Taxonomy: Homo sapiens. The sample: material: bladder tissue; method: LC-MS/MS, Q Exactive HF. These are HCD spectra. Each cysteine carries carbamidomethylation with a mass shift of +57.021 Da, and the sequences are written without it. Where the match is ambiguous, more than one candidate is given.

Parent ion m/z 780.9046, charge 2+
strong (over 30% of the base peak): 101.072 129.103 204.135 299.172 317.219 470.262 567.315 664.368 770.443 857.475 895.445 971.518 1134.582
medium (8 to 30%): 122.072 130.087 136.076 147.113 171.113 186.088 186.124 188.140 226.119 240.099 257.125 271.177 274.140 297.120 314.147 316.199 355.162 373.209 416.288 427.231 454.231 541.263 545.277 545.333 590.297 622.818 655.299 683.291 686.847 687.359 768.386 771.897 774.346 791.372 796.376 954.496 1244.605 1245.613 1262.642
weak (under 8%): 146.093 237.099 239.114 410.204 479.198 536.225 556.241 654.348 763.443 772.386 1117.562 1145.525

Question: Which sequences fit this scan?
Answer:
1. LGQQYNSPQEVIGK	99%

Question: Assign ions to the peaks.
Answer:
101.072,imm Q
129.103,y1-H2O
130.087,y1-NH3
136.076,imm Y
147.113,y1
171.113,b2
186.088,int(GQ)
186.124,y2-H2O
204.135,y2
226.119,int(PQ)
257.125,int(QQ)
271.177,a3
299.172,b3
314.147,int(GQQ)
317.219,y3
355.162,int(PQE)
410.204,b4-NH3
416.288,y4
427.231,b4
454.231,int(PQEV)
470.262,int(QEVI)
545.333,y5
567.315,int(PQEVI)
590.297,b5
622.818,y11-H2O(2+)
686.847,y12-H2O(2+)
770.443,y7
771.897,prec-H2O(2+)
772.386,prec-NH3(2+)
774.346,b7-NH3
791.372,b7
857.475,y8
954.496,y9-NH3
971.518,y9
1117.562,y10-NH3
1134.582,y10
1145.525,b10
1244.605,b11
1245.613,y11-NH3
1262.642,y11

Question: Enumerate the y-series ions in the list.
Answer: y1, y2, y3, y4, y5, y7, y8, y9, y10 and y11.

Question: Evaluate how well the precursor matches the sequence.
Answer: By calculation the m/z is 780.9045, which means an error of +0.2 ppm.

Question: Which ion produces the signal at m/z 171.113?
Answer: The ion observed at m/z 171.113 is b2. It represents the first 2 residues (LG), charge 1+.